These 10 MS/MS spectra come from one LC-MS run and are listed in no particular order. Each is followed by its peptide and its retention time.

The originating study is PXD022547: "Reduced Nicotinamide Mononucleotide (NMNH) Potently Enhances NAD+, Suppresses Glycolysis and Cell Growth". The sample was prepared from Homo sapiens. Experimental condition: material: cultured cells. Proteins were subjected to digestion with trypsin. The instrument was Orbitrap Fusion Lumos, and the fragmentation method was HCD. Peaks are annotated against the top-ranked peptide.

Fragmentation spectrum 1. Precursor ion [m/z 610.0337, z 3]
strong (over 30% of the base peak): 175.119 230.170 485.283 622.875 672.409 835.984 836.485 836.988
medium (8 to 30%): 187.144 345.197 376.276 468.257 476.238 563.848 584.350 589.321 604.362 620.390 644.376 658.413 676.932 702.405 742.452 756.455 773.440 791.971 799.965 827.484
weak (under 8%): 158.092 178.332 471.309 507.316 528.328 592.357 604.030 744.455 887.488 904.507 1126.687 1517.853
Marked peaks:
175.119,y1
485.283,y5
584.350,y6
471.309,y7²⁺
528.328,y8²⁺
1126.687,y9
563.848,y9²⁺
620.390,y10²⁺
676.932,y11²⁺
742.452,y12²⁺
345.197,b1
476.238,b2
589.321,b3
702.405,b4
773.440,b5
887.488,b6
622.875,b7²⁺
672.409,b8²⁺
756.455,b10²⁺
791.971,b11²⁺
827.484,b12²⁺
158.092,y1-NH3
468.257,y5-NH3
604.030,prec-H2O³⁺
604.362,prec-NH3³⁺
230.170,intact tag
Top hit: [+229.1629]-DMLLANK[+229.1629]VPAAAR (confident)
tR = 52.8 min

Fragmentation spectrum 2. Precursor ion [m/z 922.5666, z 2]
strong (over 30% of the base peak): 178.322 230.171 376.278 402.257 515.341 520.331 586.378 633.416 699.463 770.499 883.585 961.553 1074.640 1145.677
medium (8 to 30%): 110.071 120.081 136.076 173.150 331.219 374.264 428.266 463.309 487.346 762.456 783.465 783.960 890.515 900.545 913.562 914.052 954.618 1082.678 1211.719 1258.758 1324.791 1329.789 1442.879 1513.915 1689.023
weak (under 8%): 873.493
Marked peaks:
376.278,y1
463.309,y2
520.331,y3
633.416,y4
762.456,y5
890.515,y6
961.553,y7
1074.640,y8
1145.677,y9
1258.758,y10
1329.789,y11
1442.879,y12
1513.915,y13
331.219,b1
402.257,b2
515.341,b3
586.378,b4
699.463,b5
770.499,b6
883.585,b7
954.618,b8
1082.678,b9
1211.719,b10
873.493,y6-NH3
374.264,a2
487.346,a3
913.562,prec-H2O²⁺
914.052,prec-NH3²⁺
230.171,intact tag
Top hit: [+229.1629]-TALALAIAQELGSK[+229.1629] (confident)
tR = 94.6 min

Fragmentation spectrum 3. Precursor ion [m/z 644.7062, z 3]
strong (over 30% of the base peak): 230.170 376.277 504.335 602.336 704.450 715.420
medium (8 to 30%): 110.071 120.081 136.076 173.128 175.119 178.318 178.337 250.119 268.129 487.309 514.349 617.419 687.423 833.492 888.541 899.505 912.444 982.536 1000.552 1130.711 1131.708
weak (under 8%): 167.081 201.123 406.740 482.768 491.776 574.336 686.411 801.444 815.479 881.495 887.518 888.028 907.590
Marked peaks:
376.277,y1
504.335,y2
617.419,y3
704.450,y4
833.492,y5
602.336,b4
715.420,b5
899.505,b7
1000.552,b8
487.309,y2-NH3
687.423,y4-NH3
815.479,y5-H2O
881.495,b7-H2O
982.536,b8-H2O
574.336,a4
173.128,internal TV-CO
201.123,internal TV
230.170,intact tag
Top hit: [+229.1629]-SVGELPSTVESLQK[+229.1629] (confident)
tR = 61.7 min

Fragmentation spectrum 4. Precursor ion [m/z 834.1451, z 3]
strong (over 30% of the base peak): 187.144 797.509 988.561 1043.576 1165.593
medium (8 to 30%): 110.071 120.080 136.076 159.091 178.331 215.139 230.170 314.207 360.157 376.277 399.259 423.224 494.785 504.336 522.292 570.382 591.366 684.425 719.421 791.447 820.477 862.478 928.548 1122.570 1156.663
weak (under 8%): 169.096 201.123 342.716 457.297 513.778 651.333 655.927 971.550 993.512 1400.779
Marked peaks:
376.277,y1
504.336,y2
591.366,y3
719.421,y4
820.477,y5
988.561,y7
494.785,y7²⁺
457.297,b2
570.382,b3
684.425,b4
797.509,b5
928.548,b6
1043.576,b7
1156.663,b8
169.096,internal PA
360.157,internal LMD
230.170,intact tag
Top hit: [+229.1629]-VQLNLMDLVSGIPATQSQK[+229.1629] (confident)
tR = 100.4 min

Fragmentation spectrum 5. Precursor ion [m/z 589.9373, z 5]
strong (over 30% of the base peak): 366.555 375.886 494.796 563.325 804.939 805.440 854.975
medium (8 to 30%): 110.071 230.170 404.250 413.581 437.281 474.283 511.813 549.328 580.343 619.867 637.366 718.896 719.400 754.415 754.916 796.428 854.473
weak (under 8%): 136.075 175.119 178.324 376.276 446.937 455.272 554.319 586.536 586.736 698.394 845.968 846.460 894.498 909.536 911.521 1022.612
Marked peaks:
175.119,y1
909.536,y5
455.272,y5²⁺
1022.612,y6
511.813,y6²⁺
580.343,y7²⁺
637.366,y8²⁺
718.896,y9²⁺
754.415,y10²⁺
804.939,y11²⁺
854.473,y12²⁺
437.281,b4²⁺
494.796,b5²⁺
563.325,b6²⁺
375.886,b6³⁺
619.867,b7²⁺
413.581,b7³⁺
805.440,b17³⁺
796.428,y11-NH3²⁺
845.968,y12-NH3²⁺
554.319,b6-H2O²⁺
586.536,prec-NH3⁵⁺
110.071,imm(H)
136.075,imm(Y)
230.170,intact tag
586.736,prec-NH3⁵⁺ isotope
719.400,y9²⁺ isotope
754.916,y10²⁺ isotope
854.975,y12²⁺ isotope
Top hit: [+229.1629]-TANK[+229.1629]DHLVTAYNHLFETK[+229.1629]R (confident)
tR = 47.6 min

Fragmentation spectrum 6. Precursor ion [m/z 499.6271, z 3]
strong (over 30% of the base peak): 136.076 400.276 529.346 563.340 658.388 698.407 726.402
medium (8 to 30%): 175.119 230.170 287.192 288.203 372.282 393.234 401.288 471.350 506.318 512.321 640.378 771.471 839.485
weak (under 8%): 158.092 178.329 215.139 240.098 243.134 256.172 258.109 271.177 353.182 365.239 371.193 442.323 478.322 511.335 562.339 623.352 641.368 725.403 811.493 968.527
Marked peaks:
175.119,y1
288.203,y2
401.288,y3
529.346,y4
658.388,y5
771.471,y6
393.234,b1
506.318,b2
563.340,b3
726.402,b4
839.485,b5
968.527,b6
158.092,y1-NH3
271.177,y2-NH3
511.335,y4-H2O
512.321,y4-NH3
640.378,y5-H2O
641.368,y5-NH3
365.239,a1
478.322,a2
698.407,a4
811.493,a5
215.139,internal LE-CO
240.098,internal EQ-H2O
243.134,internal LE
258.109,internal EQ
353.182,internal LEQ-H2O
371.193,internal LEQ
136.076,imm(Y)
230.170,intact tag
Top hit: [+229.1629]-YLGYLEQLLR (confident)
tR = 97.3 min

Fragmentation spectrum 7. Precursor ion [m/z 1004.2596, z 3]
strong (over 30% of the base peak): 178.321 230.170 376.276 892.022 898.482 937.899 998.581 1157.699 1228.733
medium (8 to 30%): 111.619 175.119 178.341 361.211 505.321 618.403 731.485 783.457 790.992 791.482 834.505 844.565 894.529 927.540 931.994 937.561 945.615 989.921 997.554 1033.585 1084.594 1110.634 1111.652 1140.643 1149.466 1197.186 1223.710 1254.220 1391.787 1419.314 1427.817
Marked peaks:
376.276,y1
505.321,y2
618.403,y3
731.485,y4
844.565,y5
945.615,y6
1157.699,y8
1228.733,y9
894.529,y12²⁺
937.561,y19³⁺
783.457,b5
898.482,b6
997.554,b7
1110.634,b8
1223.710,b9
790.992,b10²⁺
834.505,b11²⁺
892.022,b12²⁺
927.540,b13²⁺
1033.585,b15²⁺
1140.643,b17²⁺
1197.186,b18²⁺
998.581,prec-NH3³⁺
230.170,intact tag
937.899,y19³⁺ isotope
Top hit: [+42.0106]-GTPQK[+229.1629]DVIIK[+229.1629]SDAPDTLLLEK[+229.1629] (confident)
tR = 77.0 min

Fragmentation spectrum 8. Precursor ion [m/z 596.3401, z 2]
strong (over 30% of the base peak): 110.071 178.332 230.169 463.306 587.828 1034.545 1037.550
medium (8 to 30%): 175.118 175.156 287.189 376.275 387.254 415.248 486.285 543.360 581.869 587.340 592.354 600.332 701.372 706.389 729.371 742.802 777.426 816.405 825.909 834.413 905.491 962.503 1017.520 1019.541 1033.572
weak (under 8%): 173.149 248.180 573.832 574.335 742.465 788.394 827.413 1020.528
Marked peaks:
376.275,y1
463.306,y2
592.354,y3
706.389,y4
777.426,y5
905.491,y6
287.189,b1
415.248,b2
486.285,b3
600.332,b4
729.371,b5
816.405,b6
574.335,y3-H2O
387.254,a2
701.372,a5
587.340,prec-H2O²⁺
587.828,prec-NH3²⁺
230.169,intact tag
Top hit: [+229.1629]-GQANESK[+229.1629] (confident)
tR = 18.5 min

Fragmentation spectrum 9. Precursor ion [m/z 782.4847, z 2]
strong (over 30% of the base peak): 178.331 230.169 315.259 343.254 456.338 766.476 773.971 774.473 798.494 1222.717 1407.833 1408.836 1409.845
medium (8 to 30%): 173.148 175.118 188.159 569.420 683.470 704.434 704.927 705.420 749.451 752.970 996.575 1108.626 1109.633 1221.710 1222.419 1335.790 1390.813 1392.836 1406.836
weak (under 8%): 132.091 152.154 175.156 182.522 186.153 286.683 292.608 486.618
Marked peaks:
175.118,y1
766.476,y4
1108.626,y7
1221.710,y8
343.254,b1
456.338,b2
569.420,b3
683.470,b4
798.494,b5
749.451,y4-NH3
315.259,a1
773.971,prec-NH3²⁺
230.169,intact tag
1109.633,y7 isotope
Top hit: [+229.1629]-ILINDAYK[+229.1629]R (confident)
tR = 44.7 min

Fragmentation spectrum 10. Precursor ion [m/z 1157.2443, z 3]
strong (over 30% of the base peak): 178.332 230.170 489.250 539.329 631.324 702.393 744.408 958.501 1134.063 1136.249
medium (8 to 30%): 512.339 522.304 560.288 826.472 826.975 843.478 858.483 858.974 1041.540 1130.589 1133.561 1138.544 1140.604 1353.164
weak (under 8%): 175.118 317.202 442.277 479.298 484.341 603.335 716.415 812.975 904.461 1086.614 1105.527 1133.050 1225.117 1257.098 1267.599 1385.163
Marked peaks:
175.118,y1
442.277,y4
539.329,y5
702.393,y6
904.461,y8
1138.544,y10
1267.599,y11
1133.561,y18²⁺
317.202,b1
489.250,b3
560.288,b4
631.324,b5
744.408,b6
843.478,b7
958.501,b8
1105.527,b9
522.304,y5-NH3
1041.540,b9-CH4SO
1140.604,b10-CH4SO
716.415,a6
512.339,internal PGK[+229.1629]
230.170,intact tag
1134.063,y18²⁺ isotope
Top hit: [+229.1629]-SGDAAIVDM[+15.9949]VPGK[+229.1629]PMC[+57.0215]VESFSDYPPLGR (confident)
tR = 80.1 min